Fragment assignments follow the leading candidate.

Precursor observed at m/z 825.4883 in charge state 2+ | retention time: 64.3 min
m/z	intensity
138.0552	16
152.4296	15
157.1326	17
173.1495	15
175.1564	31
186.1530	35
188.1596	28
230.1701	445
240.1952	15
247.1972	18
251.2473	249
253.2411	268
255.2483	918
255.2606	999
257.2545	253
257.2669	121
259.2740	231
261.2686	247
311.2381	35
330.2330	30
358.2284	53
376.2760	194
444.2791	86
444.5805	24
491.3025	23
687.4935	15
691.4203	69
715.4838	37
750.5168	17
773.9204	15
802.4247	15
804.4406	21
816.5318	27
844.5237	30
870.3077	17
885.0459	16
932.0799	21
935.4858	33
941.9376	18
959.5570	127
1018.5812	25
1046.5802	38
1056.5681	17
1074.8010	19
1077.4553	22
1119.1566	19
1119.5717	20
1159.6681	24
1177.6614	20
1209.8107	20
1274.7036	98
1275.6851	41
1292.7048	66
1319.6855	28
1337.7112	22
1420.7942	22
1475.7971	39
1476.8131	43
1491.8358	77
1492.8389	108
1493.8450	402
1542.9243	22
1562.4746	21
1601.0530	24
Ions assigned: 376.2760 is y(1) +K[TMT6plex]; 491.3025 is y(2) +D; 691.4203 is y(4) +SL; 935.4858 is y(6) +ED; 358.2284 is b(1) +[TMT6plex]-Q; 715.4838 is b(2) +K[TMT6plex]; 844.5237 is b(3) +E; 959.5570 is b(4) +D; 1046.5802 is b(5) +S; 1159.6681 is b(6) +L; 1274.7036 is b(7) +D; 330.2330 is a(1); 687.4935 is a(2); 816.5318 is a(3); 230.1701 is whole tag
ID: [TMT6plex]-QK[TMT6plex]EDSLDK[TMT6plex]
ID confidence: 90%
Chemical formula: C63[13C]12H127N14[15N]3O23 | Cleavages seen: 7 of 7 | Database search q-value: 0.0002 | Taxon: Mytilus galloprovincialis

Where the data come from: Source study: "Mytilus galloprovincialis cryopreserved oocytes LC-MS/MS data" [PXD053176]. Source species: Mytilus galloprovincialis. Conditions of this sample: material: oocytes; multiplexed conditions: seawater control, DMSO 1.5 M, ethylene glycol 1.5 M, each cryoprotectant with flash freezing or monitored slow freezing; fraction: 3. Digestion was done with trypsin. MS/MS acquired on LTQ Orbitrap Elite.